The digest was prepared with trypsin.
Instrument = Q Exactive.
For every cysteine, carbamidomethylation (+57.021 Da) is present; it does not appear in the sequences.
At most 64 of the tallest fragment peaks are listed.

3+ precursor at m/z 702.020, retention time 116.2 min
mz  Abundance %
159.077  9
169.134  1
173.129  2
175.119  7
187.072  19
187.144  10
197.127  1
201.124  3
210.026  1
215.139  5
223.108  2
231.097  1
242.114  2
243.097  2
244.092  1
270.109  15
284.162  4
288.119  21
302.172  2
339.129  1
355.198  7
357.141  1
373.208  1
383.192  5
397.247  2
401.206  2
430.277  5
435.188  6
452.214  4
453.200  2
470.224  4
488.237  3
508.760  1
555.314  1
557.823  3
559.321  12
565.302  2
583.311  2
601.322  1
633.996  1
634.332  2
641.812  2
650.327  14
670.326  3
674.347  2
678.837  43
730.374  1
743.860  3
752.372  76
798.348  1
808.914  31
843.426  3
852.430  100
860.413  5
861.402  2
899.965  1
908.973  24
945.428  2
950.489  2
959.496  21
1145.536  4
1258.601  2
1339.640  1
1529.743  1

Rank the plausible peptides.
  GETLSIFGPWRGEDEALAR | 99%

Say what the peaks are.
175.119 y1, 430.277 y4, 559.321 y5, 674.347 y6, 860.413 y8, 508.760 y9++, 650.327 y11++, 678.837 y12++, 752.372 y13++, 808.914 y14++, 852.430 y15++, 908.973 y16++, 959.496 y17++, 187.072 b2, 288.119 b3, 401.206 b4, 488.237 b5, 601.322 b6, 641.812 y11-NH3++, 1339.640 y12-NH3, 670.326 y12-NH3++, 743.860 y13-NH3++, 843.426 y15-H2O++, 899.965 y16-H2O++, 950.489 y17-H2O++, 270.109 b3-H2O, 383.192 b4-H2O, 470.224 b5-H2O, 583.311 b6-H2O, 730.374 b7-H2O, 159.077 a2, 373.208 a4, 173.129 int. LS-CO, 187.144 int. TL-CO, 197.127 int. TL-H2O, 201.124 int. LS, 215.139 int. TL, 231.097 int. ET, 284.162 int. TLS-H2O, 302.172 int. TLS

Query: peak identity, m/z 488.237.
The signal at m/z 488.237 corresponds to b5, namely the first 5 residues (GETLS), charge 1+.